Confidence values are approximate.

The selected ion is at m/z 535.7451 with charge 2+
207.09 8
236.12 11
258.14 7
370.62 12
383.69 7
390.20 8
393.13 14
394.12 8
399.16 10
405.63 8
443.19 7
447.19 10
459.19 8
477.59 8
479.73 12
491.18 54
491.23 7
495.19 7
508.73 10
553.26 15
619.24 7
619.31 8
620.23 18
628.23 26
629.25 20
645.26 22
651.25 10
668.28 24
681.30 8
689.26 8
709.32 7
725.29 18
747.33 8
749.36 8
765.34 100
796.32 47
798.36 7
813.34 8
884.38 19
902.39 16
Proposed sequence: APHPDYDQK - 99%
PTMs: none
Precursor error: -6.7 ppm
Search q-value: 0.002
Neutral mass: 1069.476 Da
Residues the ladder does not order: A1-P2, Q8-K9
Annotated peaks: y3 = 390.20, y4 = 553.26, y5 = 668.28, y6 = 765.34, y7 = 902.39, b6 = 681.30, b7 = 796.32, y2-NH3 = 258.14, y5-NH3 = 651.25, y6-H2O = 747.33, y7-H2O = 884.38, y7-NH3^2+ = 443.19, y8-H2O^2+ = 491.23, internal DYD = 394.12, internal PHPD = 447.19, internal PDYD = 491.18, internal PHPDYD = 725.29

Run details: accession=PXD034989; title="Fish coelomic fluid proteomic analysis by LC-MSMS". Peptides were produced with trypsin as the protease. Instrument | timsTOF Pro.